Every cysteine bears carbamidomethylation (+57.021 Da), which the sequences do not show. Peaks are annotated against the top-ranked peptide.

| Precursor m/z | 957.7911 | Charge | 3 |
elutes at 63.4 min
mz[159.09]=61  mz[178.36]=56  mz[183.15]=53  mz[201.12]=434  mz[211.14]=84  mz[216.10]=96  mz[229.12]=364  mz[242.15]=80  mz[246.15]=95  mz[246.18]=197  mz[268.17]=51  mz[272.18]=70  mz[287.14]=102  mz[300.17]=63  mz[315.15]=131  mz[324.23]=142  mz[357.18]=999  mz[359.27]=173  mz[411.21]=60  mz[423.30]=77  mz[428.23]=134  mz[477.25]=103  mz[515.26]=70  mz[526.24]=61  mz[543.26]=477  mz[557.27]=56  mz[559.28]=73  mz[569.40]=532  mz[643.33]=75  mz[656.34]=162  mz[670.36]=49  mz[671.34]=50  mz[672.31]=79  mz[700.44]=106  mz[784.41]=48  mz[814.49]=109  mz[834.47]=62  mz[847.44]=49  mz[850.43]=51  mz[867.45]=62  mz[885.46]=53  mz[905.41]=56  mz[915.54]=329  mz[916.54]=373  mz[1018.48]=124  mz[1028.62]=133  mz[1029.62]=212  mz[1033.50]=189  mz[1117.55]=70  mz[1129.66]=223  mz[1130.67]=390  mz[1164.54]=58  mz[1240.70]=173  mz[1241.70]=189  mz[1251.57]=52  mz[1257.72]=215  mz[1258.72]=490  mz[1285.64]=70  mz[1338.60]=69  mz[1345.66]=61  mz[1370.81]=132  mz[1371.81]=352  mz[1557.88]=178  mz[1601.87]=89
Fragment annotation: 246.18 y2, 477.25 y4, 847.44 y7, 1033.50 y9, 1164.54 y10, 1251.57 y11, 1338.60 y12, 905.41 b8, 1018.48 b9, 1117.55 b10, 559.28 b10++, 1285.64 b12-H2O, 643.33 b12-H2O++
Possible sequences: {"[+43.0058]-LGFDEGKDIVVSVMSSMGEEQICAVK": "outside chance, 25%", "LGFDEGK[+43.0058]DIVVSVMSSMGEEQICAVK": "outside chance, 10%"}
Observed mass: 2870.351 Da

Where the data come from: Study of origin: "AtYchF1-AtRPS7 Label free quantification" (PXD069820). Organism: Arabidopsis thaliana. The sample: material: whole seedlings; time: 11 days old. Peptides were produced with trypsin as the protease. Fragmentation: HCD; instrument: Orbitrap Fusion Lumos.